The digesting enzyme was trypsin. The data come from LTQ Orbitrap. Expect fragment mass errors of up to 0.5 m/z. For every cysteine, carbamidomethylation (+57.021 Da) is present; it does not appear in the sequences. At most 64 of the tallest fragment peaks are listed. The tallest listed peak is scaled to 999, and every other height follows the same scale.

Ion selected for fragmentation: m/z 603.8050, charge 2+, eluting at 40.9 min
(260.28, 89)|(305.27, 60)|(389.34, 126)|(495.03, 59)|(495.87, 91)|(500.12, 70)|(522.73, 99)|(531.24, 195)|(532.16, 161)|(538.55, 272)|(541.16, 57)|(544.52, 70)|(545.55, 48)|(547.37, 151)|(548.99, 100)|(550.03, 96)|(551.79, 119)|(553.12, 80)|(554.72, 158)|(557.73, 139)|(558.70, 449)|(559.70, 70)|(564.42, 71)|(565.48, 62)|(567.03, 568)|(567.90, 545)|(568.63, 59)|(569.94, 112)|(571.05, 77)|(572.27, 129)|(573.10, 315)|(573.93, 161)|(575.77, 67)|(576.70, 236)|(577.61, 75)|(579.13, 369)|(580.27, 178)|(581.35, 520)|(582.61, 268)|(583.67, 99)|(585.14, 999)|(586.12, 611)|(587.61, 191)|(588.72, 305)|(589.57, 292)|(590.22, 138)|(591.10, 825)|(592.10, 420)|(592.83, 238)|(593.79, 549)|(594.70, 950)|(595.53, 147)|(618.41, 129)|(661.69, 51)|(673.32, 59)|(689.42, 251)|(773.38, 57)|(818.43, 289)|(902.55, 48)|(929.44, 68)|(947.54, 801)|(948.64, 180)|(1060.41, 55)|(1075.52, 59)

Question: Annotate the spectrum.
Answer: y3+ at 305.27; y5+ at 547.37; y6+ at 618.41; y7+ at 689.42; y8+ at 818.43; y9+ at 947.54; y10+ at 1075.52; y10++ at 538.55; b2+ at 260.28; b3+ at 389.34; b7+ at 773.38; b8+ at 902.55; b10+ at 1060.41; y9-H2O+ at 929.44; b4-H2O+ at 500.12; b5-NH3+ at 572.27; parent-H2O++ at 594.70; y9+ iso1 at 948.64

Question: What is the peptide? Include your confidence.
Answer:
1) MKEEAALEASK - confident

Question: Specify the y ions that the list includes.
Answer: y3, y5, y6, y7, y8, y9 and y10.